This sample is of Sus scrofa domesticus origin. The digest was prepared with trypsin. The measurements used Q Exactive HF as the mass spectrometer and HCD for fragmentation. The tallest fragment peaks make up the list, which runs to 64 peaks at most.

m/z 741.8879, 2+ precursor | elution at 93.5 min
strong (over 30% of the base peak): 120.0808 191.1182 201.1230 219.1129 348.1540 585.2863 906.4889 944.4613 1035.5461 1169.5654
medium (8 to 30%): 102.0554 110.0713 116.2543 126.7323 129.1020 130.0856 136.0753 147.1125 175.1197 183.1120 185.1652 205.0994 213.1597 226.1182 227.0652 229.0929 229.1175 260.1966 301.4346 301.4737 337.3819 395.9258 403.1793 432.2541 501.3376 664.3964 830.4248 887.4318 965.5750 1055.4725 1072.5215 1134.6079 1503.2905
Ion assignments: y1 +R (175.12) | y4 +SVA (432.25) | y7 +PWD (830.42) | y8 +G (887.43) | y9 +G (944.46) | y10 +Q (1072.52) | y11 +P (1169.57) | y11++ (585.29) | b2 +VL (213.16) | y10-NH3 (1055.47) | a2 (185.17)
Likeliest peptide: VLTPQGGPWDSVAR
Certainty: 99%
Other possibilities: none found
Formula: C66H103N19O20; Bond coverage: 8 of 13; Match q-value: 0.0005